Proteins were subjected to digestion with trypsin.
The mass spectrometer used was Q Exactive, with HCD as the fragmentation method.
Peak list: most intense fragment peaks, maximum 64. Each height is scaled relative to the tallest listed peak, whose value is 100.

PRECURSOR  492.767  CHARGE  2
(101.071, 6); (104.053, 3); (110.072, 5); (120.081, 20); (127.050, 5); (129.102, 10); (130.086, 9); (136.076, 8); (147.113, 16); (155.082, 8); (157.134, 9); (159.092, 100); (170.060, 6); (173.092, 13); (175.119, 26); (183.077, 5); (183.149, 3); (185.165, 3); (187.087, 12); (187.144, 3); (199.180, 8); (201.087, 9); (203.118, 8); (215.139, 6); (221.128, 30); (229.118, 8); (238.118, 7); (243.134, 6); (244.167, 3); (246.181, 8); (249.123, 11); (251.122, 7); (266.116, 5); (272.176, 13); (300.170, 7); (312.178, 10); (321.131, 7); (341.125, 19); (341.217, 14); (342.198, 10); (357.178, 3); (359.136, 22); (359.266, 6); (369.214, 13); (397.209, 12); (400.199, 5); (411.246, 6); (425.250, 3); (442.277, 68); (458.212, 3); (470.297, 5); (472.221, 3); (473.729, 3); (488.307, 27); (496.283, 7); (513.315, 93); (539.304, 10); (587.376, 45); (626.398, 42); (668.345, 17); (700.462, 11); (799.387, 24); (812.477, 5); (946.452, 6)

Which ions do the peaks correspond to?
{"159.092": "immonium W", "175.119": "y1", "272.176": "internal WL-28", "300.170": "internal WL", "341.125": "b3-18", "359.136": "b3", "425.250": "y4-17", "442.277": "y4", "472.221": "b4", "496.283": "y5-17", "513.315": "y5", "626.398": "y6", "812.477": "y7"}

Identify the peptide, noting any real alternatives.
- GDWLAPLGR (confidence 0.99)
Another precursor seems to contribute: EALLTFMEQVHR/3 at m/z 491.92, with b2 201.087, y2 312.178, y3 411.246, y4 539.304, y5 668.345, y6 799.387, y7 946.452